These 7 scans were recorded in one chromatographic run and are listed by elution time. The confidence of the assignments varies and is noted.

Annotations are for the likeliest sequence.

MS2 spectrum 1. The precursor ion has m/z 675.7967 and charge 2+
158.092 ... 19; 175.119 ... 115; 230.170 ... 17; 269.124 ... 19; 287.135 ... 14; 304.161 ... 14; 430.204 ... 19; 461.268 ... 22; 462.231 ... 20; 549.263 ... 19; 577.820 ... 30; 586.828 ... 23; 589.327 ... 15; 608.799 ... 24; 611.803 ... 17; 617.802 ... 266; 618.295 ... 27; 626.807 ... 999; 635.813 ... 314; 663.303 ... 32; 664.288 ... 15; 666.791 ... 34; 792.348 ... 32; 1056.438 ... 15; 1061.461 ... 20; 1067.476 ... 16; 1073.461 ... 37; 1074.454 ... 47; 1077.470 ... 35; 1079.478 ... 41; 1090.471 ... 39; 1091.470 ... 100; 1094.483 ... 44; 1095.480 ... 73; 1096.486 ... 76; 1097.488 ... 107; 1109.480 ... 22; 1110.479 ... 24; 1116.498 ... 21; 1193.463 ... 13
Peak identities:
175.119,y1 +R
304.161,y2 +E
462.231,y4 +SA
549.263,y5 +S
663.303,y6 +N
792.348,y7 +E
158.092,y1-17
287.135,y2-17
461.268,b2-98
626.807,precursor-98^2+
666.791,precursor-18^2+
ID: (+304.21)-S(+79.97)SENSSAER
Confidence in the match: 60%
Close rivals: (+304.21)-SS(+79.97)ENSSAER (prob. 40%)
From protein: Transcription factor 7-like 2 (TCF7L2, Q9NQB0)

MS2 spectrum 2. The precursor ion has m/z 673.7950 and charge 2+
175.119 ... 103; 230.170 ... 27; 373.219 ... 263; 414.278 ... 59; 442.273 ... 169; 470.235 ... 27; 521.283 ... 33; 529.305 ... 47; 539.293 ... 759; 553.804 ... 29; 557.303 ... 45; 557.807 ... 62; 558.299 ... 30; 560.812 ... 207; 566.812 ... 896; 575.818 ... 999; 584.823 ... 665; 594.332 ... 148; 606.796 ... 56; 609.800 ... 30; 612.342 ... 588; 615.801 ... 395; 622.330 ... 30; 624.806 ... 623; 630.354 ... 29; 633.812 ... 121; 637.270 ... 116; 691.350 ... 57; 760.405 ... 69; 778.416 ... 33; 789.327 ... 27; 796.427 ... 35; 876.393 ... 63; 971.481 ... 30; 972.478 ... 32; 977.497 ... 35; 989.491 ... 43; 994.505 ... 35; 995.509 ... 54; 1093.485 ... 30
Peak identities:
175.119,y1 +R
373.219,y3 +PT
637.270,y5 +PS(+79.97)
442.273,b1 +(+304.21)-H
529.305,b2 +S
539.293,y5-98
612.342,b3-98
876.393,b5-98
414.278,a1
624.806,precursor-98^2+
ID: (+304.21)-HST(+79.97)PS(+79.97)PTR
Confidence in the match: 98%
Molecular formula: C44[13C]7H86N14[15N]2O22P2
Explained intensity: 39%
From protein: E3 SUMO-protein ligase RanBP2 (RANBP2, P49792)

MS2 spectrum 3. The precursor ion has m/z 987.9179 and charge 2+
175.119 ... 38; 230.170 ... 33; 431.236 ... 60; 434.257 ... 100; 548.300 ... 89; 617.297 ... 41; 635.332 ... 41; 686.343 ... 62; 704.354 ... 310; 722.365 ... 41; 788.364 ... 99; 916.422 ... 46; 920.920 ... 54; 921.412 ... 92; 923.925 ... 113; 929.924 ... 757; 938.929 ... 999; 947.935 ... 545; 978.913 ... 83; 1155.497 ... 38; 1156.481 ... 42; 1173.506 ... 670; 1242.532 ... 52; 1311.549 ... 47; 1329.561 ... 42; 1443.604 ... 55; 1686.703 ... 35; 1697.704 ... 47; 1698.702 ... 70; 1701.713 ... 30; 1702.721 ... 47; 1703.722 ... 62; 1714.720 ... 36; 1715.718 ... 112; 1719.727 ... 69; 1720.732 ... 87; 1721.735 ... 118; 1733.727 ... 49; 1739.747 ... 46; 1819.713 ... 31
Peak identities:
175.119,y1 +R
431.236,y4 +QAG
617.297,y6 +GE
788.364,y8 +GN
916.422,y9 +Q
1173.506,y11 +PC(+57.02)
434.257,b1 +(+304.21)-E
548.300,b2 +N
635.332,b3 +S
1155.497,y11-18
1156.481,y11-17
1242.532,y12-98
1329.561,y13-98
1443.604,y14-98
704.354,b4-98
938.929,precursor-98^2+
978.913,precursor-18^2+
ID: (+304.21)-ENSS(+79.97)PC(+57.02)QGNGEQAGR
Confidence in the match: 99%
Molecular formula: C67[13C]7H121N24[15N]2O33PS
Explained intensity: 52%
From protein: BEN domain-containing protein 3 (BEND3, Q5T5X7)

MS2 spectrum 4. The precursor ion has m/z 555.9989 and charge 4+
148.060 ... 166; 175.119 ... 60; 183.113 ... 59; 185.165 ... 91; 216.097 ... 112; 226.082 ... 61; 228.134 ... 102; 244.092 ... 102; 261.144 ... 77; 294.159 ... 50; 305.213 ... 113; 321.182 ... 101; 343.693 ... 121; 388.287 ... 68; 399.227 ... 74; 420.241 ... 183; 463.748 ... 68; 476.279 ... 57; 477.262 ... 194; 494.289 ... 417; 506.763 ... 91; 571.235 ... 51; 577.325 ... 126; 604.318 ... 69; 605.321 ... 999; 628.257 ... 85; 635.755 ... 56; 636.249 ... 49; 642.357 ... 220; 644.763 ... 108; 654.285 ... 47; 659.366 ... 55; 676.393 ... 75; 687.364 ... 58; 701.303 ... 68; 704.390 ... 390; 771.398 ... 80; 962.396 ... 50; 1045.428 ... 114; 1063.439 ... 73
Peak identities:
148.060,y1 +E
261.144,y2 +L
628.257,y5 +HDD
420.241,b1 +(+304.21)-D
477.262,b2 +G
605.321,b3 +Q
704.390,b4 +V
654.285,b14^3+
962.396,y8-98
1063.439,y9-98
687.364,b4-17
577.325,a3
676.393,a4
216.097,internal NE-28
226.082,internal NE-18
228.134,internal QV
244.092,internal NE
305.213,whole tag
ID: (+304.21)-DGQVINETS(+79.97)QHHDDLE
Confidence in the match: 90%
Close rivals: (+304.21)-DGQVINET(+79.97)SQHHDDLE (prob. 10%)
Molecular formula: C82[13C]7H139N24[15N]2O38P
Explained intensity: 59%
From protein: Vimentin (VIM, P08670)

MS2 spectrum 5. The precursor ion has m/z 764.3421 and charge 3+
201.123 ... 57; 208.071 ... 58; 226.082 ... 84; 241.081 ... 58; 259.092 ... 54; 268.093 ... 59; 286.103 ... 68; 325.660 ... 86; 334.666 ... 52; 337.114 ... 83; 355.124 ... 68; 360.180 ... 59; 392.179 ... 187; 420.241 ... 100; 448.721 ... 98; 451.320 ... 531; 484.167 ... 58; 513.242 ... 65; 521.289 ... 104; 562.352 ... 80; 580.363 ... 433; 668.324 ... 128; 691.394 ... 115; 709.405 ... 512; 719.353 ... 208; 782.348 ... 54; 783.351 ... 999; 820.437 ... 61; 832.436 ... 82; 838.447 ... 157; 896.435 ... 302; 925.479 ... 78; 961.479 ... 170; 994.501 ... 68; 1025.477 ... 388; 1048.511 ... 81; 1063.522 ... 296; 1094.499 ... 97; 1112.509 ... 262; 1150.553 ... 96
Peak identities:
451.320,y1 +K(+304.21)
580.363,y2 +E
709.405,y3 +E
838.447,y4 +E
925.479,y5 +S
420.241,b1 +(+304.21)-D
521.289,b2 +T
668.324,b3 +M(+15.99)
783.351,b4 +D
896.435,b5 +L
1025.477,b6 +E
1112.509,b7 +S
562.352,y2-18
691.394,y3-18
820.437,y4-18
994.501,y6-98
719.353,b4-64
832.436,b5-64
961.479,b6-64
1048.511,b7-64
1094.499,b7-18
241.081,internal EE-18
259.092,internal EE
ID: (+304.21)-DTM(+15.99)DLESSS(+79.97)SEEEK(+304.21)
Confidence in the match: 75%
Close rivals: (+304.21)-DTM(+15.99)DLESS(+79.97)SSEEEK(+304.21) (prob. 15%); (+304.21)-DTM(+15.99)DLESSSS(+79.97)EEEK(+304.21) (prob. 5%)
From protein: Transport and Golgi organization protein 1 homolog (MIA3, Q5JRA6)

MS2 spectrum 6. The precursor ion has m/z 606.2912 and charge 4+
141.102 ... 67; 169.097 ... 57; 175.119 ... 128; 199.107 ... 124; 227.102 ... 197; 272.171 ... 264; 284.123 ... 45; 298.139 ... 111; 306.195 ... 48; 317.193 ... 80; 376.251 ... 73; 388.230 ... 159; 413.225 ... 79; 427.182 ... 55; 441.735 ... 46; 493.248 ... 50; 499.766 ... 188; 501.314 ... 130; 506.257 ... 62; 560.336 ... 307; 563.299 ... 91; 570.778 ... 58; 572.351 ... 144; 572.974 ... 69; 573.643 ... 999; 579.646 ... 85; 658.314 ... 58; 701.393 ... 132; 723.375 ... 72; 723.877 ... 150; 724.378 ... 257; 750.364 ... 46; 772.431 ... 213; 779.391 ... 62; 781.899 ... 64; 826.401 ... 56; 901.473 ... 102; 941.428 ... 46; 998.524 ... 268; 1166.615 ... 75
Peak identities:
175.119,y1 +R
317.193,y3 +AA
388.230,y4 +A
501.314,y5 +L
572.351,y6 +A
701.393,y7 +E
772.431,y8 +A
901.473,y9 +E
998.524,y10 +P
499.766,y10^2+
1166.615,y12 +PA
376.251,b1 +(+304.21)-A
658.314,b3 +TT(+79.97)
826.401,b5 +PA
941.428,b6 +D
560.336,b3-98
141.102,internal PA-28
169.097,internal PA
199.107,internal EP-28
227.102,internal EP
284.123,internal PAD
298.139,internal EPA
427.182,internal EEPA
ID: (+304.21)-ATT(+79.97)PADGEEPAPEAEALAAAR
Confidence in the match: 70%
Close rivals: (+304.21)-AT(+79.97)TPADGEEPAPEAEALAAAR (prob. 30%)
From protein: EKC/KEOPS complex subunit TP53RK (TP53RK, Q96S44)

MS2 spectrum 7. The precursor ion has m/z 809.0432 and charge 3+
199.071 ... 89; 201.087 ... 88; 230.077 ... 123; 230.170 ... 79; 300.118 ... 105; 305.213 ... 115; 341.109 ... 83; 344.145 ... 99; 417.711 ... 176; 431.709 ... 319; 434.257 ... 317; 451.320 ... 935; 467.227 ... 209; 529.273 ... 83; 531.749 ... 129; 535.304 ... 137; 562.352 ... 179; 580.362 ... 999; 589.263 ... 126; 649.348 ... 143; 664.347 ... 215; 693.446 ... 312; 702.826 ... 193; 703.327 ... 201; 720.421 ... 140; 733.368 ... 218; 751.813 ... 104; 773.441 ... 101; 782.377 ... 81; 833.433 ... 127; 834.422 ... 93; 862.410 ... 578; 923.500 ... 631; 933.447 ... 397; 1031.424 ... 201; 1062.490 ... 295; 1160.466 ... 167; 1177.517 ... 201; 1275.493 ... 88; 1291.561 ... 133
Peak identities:
451.320,y1 +K(+304.21)
580.362,y2 +E
693.446,y3 +L
923.500,y5 +DD
733.368,y10^2+
434.257,b1 +(+304.21)-E
535.304,b2 +T
664.347,b3 +E
1031.424,b6 +S(+79.97)EA
1160.466,b7 +E
1275.493,b8 +D
562.352,y2-18
862.410,b5-98
933.447,b6-98
1062.490,b7-98
1177.517,b8-98
1291.561,b9-98
201.087,internal EA
230.077,internal DN
344.145,internal LDD
305.213,whole tag
ID: (+304.21)-ETES(+79.97)EAEDNLDDLEK(+304.21)
Confidence in the match: 99%
Molecular formula: C85[13C]14H160N19[15N]4O44P
Explained intensity: 71%
From protein: Serine/arginine repetitive matrix protein 1 (SRRM1, Q8IYB3)

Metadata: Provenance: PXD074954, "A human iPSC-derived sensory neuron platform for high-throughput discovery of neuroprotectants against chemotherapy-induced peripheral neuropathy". The sample comes from Homo sapiens. SDS lysis, reduction/alkylation, methanol/chloroform precipitation, Lys-C/trypsin digestion, Fe-NTA phosphopeptide enrichment, TMTpro 18plex labelling, high-pH reversed-phase fractionation into 24 fractions, LC-MS/MS on Orbitrap Ascend. Enzyme used for proteolysis: trypsin. The instrument in this experiment was Orbitrap Ascend; ions were fragmented by HCD.